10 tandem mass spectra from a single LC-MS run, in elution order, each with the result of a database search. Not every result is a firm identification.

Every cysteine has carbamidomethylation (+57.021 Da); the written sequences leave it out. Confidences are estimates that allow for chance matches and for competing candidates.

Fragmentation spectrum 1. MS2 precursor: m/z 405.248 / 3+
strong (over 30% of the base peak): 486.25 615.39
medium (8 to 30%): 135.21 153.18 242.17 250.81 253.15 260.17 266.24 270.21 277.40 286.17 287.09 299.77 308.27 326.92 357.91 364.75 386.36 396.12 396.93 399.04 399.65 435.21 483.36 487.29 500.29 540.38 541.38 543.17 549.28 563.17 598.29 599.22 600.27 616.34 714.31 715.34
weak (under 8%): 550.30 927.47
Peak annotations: none
Leading candidate: none found

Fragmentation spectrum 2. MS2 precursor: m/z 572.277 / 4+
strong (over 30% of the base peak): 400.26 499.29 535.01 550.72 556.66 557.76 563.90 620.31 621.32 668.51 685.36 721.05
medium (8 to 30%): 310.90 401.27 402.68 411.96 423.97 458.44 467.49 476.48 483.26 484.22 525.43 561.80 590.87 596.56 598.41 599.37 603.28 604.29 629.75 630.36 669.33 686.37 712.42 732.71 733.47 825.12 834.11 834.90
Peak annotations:
* 310.90 = b5++
* 400.26 = y3
* 401.27 = y3 iso1
* 411.96 = y7++
* 423.97 = b7++
* 476.48 = y8++
* 483.26 = b4
* 484.22 = b4 iso1
* 499.29 = y4
* 563.90 = b15+++
* 598.41 = y5
* 599.37 = y5 iso1
* 603.28 = b5-NH3
* 604.29 = b5-NH3 iso1
* 620.31 = b5
* 621.32 = b5 iso1
* 668.51 = b12++
* 685.36 = y6
* 686.37 = y6 iso1
* 721.05 = y13++
* 834.11 = y15++
Leading candidate: (carb)-RSPVHPESSEGEEHSVVPQR
Est. probability: 0.80

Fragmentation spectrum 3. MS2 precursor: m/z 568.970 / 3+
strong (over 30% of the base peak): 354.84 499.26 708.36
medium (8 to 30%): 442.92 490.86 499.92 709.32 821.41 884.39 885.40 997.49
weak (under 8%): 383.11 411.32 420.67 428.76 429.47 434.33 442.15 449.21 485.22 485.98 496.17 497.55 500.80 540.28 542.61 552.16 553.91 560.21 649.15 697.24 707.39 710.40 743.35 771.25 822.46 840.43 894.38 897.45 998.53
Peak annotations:
* 354.84 = b6++
* 411.32 = b7++
* 442.92 = y7++
* 499.26 = y8++
* 540.28 = b9-H2O++
* 708.36 = b6
* 709.32 = b6 iso1
* 821.41 = b7
* 822.46 = b7 iso1
* 884.39 = y7
* 885.40 = y7 iso1
* 997.49 = y8
* 998.53 = y8 iso1
Leading candidate: YMDGLQLFEQK(+6)TLL
Est. probability: 0.45

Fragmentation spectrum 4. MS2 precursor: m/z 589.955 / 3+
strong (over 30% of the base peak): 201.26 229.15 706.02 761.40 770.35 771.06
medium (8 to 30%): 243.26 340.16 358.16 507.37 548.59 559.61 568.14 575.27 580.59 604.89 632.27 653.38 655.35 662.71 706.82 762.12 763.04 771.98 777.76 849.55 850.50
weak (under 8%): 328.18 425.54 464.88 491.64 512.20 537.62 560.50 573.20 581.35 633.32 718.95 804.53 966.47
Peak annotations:
* 201.26 = a2
* 229.15 = b2
* 340.16 = b3-H2O
* 358.16 = b3
* 491.64 = y9++
* 548.59 = y10++
* 604.89 = y11++
* 653.38 = y12-H2O++
* 655.35 = b6-H2O
* 662.71 = y12++
* 706.02 = y13++
* 761.40 = y14-H2O++
* 770.35 = y14++
Leading candidate: DLESDIIGDTSGHFQK(+6)
Est. probability: 0.90
Mods: a heavy SILAC label on K16

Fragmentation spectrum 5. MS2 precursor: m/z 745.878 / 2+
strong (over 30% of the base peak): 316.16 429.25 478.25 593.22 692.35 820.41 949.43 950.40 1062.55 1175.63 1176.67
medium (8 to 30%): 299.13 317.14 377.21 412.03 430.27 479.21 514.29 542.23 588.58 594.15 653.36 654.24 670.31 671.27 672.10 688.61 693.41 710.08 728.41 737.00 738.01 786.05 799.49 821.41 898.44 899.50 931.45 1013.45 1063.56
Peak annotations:
* 299.13 = b2-NH3
* 316.16 = b2
* 377.21 = y3
* 429.25 = b3
* 430.27 = b3 iso1
* 478.25 = y4
* 479.21 = y4 iso1
* 514.29 = a4
* 542.23 = b4
* 588.58 = y10++
* 593.22 = y5
* 594.15 = y5 iso1
* 653.36 = b5-H2O
* 654.24 = b5-NH3
* 671.27 = b5
* 672.10 = b5 iso1
* 692.35 = y6
* 693.41 = y6 iso1
* 737.00 = p-H2O++
* 799.49 = b6
* 820.41 = y7
* 821.41 = y7 iso1
* 898.44 = b7
* 899.50 = b7 iso1
* 931.45 = y8-H2O
* 949.43 = y8
* 950.40 = y8 iso1
* 1013.45 = b8
* 1062.55 = y9
* 1063.56 = y9 iso1
* 1175.63 = y10
* 1176.67 = y10 iso1
Leading candidate: WELLQ(deam)QVDTTTR
Est. probability: 0.90
Other contenders: WELLQQ(deam)VDTTTR, probability 0.10
Same sequence; the site is what is uncertain.
Mods: deamidation on Q5

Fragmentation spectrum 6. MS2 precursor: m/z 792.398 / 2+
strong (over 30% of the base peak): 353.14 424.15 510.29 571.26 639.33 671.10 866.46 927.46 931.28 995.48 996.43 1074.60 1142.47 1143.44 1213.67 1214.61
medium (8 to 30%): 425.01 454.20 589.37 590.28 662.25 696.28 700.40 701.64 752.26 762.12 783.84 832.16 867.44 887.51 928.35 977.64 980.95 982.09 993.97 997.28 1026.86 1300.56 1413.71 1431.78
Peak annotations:
* 353.14 = b3-H2O
* 424.15 = b4-H2O
* 425.01 = b4-H2O iso1
* 510.29 = y4
* 571.26 = b5-H2O
* 589.37 = b5
* 639.33 = y5
* 700.40 = b6-H2O
* 752.26 = y6
* 832.16 = b7
* 866.46 = y7
* 867.44 = y7 iso1
* 927.46 = b8-H2O
* 928.35 = b8-H2O iso1
* 995.48 = y8
* 996.43 = y8 iso1
* 1074.60 = b9
* 1142.47 = y9
* 1143.44 = y9 iso1
* 1213.67 = y10
* 1214.61 = y10 iso1
* 1300.56 = b11-H2O
* 1413.71 = b12-H2O
* 1431.78 = b12
Leading candidate: ELQAFENIEDEIK(+6)
Est. probability: 0.99
Mods: a heavy SILAC label on K13

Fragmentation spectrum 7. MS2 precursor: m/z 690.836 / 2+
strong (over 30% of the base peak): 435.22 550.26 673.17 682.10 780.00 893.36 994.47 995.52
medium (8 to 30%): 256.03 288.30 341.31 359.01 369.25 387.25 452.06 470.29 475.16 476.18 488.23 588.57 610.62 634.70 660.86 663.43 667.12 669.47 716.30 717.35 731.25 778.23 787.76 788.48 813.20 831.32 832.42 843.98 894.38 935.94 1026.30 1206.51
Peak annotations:
* 256.03 = b3-H2O
* 288.30 = y2
* 369.25 = b4-H2O
* 387.25 = b4
* 435.22 = y3
* 470.29 = b5-H2O
* 488.23 = b5
* 550.26 = y4
* 663.43 = y5
* 682.10 = p-H2O++
* 778.23 = y6
* 831.32 = b8
* 893.36 = y7
* 894.38 = y7 iso1
* 994.47 = y8
* 995.52 = y8 iso1
* 1206.51 = b11
Leading candidate: ADSLTDDIN(deam)FLR
Est. probability: 0.98
Mods: deamidation on N9

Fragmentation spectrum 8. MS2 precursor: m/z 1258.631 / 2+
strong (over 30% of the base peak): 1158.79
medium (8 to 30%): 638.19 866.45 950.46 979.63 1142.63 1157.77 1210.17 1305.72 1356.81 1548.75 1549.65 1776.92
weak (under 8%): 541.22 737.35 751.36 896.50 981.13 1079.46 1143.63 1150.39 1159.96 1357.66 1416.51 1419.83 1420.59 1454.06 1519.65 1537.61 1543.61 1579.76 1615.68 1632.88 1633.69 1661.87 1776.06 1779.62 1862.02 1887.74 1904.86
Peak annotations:
* 638.19 = y5
* 737.35 = y6
* 866.45 = y7
* 950.46 = b9-H2O
* 979.63 = y8
* 1079.46 = b10-H2O
* 1142.63 = y9
* 1143.63 = y9 iso1
* 1158.79 = y19++
* 1305.72 = y10
* 1356.81 = b12-H2O
* 1419.83 = y11
* 1519.65 = b13-H2O
* 1537.61 = b13
* 1548.75 = y12
* 1549.65 = y12 iso1
* 1632.88 = b14-H2O
* 1633.69 = b14-NH3
* 1661.87 = y13
* 1776.06 = y14
* 1779.62 = b15
* 1862.02 = b16-NH3
* 1904.86 = y15
Leading candidate: SIPTVNENLENYYLEVNELEK(+6)
Est. probability: 0.99
Mods: a heavy SILAC label on K21

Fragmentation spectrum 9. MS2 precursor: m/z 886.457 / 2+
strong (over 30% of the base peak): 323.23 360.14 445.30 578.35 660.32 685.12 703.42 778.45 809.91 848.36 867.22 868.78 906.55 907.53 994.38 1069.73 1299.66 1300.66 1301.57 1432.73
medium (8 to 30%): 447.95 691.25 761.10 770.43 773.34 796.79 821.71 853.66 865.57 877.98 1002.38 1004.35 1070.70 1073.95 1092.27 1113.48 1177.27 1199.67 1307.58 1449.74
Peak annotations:
* 323.23 = y3
* 360.14 = b3
* 578.35 = y6
* 703.42 = b6
* 778.45 = y8
* 848.36 = b7-H2O
* 906.55 = y9
* 994.38 = b8
* 1069.73 = y10
* 1070.70 = y10 iso1
* 1299.66 = y12
* 1307.58 = b11
* 1449.74 = b13
Leading candidate: DEDITEYQSILAAAVK(+6)
Est. probability: 0.99
Mods: a heavy SILAC label on K16

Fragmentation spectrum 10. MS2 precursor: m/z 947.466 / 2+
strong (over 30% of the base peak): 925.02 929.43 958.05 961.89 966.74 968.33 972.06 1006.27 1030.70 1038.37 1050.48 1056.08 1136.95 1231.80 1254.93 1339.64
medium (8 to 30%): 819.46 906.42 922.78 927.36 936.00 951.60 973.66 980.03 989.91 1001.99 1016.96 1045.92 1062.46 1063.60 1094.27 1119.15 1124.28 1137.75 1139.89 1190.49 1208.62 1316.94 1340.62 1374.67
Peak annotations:
* 819.46 = y7
* 966.74 = y8
* 1062.46 = y9-NH3
* 1190.49 = b10
* 1208.62 = y10
* 1339.64 = y11
* 1340.62 = y11 iso1
Leading candidate: TPDQIMELFDSITYSK(+6)
Est. probability: 0.50

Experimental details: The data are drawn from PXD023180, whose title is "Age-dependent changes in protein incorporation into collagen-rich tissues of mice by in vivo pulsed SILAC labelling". The sample is from Mus musculus. Protease for the digest: trypsin. Fragmentation mode: CID. The fragment scans are low resolution (about ±0.5 m/z).